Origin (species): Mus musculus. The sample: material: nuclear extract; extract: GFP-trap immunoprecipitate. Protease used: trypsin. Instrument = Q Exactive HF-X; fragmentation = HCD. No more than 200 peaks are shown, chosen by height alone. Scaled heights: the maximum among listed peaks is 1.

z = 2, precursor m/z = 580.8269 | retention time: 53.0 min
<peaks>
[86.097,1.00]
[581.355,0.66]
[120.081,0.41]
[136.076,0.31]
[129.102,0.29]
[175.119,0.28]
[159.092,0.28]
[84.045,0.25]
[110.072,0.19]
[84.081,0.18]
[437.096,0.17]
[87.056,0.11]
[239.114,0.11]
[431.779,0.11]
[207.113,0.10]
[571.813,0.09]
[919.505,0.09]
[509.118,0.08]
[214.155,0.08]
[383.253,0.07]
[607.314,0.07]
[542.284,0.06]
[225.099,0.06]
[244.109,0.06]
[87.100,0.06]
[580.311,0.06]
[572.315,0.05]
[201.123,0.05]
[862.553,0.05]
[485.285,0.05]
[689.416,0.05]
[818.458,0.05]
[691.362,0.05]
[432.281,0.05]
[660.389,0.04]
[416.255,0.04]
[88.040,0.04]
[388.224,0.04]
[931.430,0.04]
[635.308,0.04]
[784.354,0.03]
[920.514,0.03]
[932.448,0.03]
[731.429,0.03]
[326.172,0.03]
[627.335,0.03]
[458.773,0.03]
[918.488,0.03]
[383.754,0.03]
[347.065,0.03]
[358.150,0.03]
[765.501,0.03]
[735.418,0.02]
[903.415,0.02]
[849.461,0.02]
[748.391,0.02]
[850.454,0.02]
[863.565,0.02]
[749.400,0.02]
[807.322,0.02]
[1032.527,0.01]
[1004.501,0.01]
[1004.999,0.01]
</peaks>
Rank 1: QLTSAMLLQR (confident, 99%)
Theoretical neutral mass: 1159.6383 Da; Matched intensity: 30%; Cleavages seen: 5 of 9; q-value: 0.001; Taxon: Mus musculus; Order not shown by the fragments: Q1-L2, M6-Q9
Interpreted peaks: 84.045 [immonium Q-NH3] | 86.097 [immonium L/I] | 87.100 [immonium L/I M+1] | 175.119 [y1] | 214.155 [a2] | 326.172 [b3-NH3] | 660.389 [y5] | 731.429 [y6] | 818.458 [y7] | 919.505 [y8] | 920.514 [y8 M+1]